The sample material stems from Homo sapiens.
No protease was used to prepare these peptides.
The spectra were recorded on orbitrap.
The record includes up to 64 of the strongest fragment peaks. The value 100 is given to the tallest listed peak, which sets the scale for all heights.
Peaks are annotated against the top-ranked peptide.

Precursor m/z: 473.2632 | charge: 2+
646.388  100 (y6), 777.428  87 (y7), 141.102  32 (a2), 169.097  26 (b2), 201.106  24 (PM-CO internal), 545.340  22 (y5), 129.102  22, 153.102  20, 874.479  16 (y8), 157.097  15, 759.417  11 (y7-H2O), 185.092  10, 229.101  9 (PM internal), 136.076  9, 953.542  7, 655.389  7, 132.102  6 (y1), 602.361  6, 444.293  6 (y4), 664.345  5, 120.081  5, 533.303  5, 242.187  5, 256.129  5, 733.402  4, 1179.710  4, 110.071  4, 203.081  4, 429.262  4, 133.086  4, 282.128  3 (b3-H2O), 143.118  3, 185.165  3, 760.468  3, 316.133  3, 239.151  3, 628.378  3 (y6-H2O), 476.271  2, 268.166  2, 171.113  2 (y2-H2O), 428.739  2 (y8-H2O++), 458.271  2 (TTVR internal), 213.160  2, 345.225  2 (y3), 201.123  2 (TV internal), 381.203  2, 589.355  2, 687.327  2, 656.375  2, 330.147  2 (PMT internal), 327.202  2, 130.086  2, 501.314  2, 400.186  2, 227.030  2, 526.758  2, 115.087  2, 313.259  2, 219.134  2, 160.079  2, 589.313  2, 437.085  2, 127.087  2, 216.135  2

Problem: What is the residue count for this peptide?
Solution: It contains 9 residues.

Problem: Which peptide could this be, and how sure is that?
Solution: APMTTVRGL
Reliability: confident, 99%

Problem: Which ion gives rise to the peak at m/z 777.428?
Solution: The ion y7 gives the peak at m/z 777.428; it corresponds to the last 7 residues (MTTVRGL), charge 1+.